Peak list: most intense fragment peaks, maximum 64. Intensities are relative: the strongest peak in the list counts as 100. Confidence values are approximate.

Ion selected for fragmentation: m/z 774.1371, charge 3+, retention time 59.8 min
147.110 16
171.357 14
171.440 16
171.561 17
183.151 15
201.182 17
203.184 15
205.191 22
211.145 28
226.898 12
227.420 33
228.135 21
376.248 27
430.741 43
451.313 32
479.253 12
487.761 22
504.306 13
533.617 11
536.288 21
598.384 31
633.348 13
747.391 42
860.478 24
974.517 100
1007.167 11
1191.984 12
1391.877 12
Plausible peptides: {"[iTRAQ8plex]-AQENLNPLVVLNLFK[iTRAQ8plex]": "good"}
Modified residues: an iTRAQ 8-plex tag on the N-terminus and an iTRAQ 8-plex tag on K15; Formula: C93[13C]14H178N26[15N]2O28; Monoisotopic mass: 2319.3776 Da; Precursor error: +5.1 ppm; Bonds covered: 8 of 14; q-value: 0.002; Order not fixed by the main ion series: P7-L13
Peaks accounted for: 211.145 = int. PL | 228.135 = int. NL | 376.248 = b1 | 451.313 = y1 | 504.306 = b2 | 598.384 = y2 | 633.348 = b3 | 747.391 = b4 | 860.478 = b5 | 974.517 = b6

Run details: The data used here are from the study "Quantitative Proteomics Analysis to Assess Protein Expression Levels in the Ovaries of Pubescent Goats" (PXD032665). The sample originates from Capra hircus. Peptides were generated by digestion with trypsin. Which instrument? Q Exactive HF.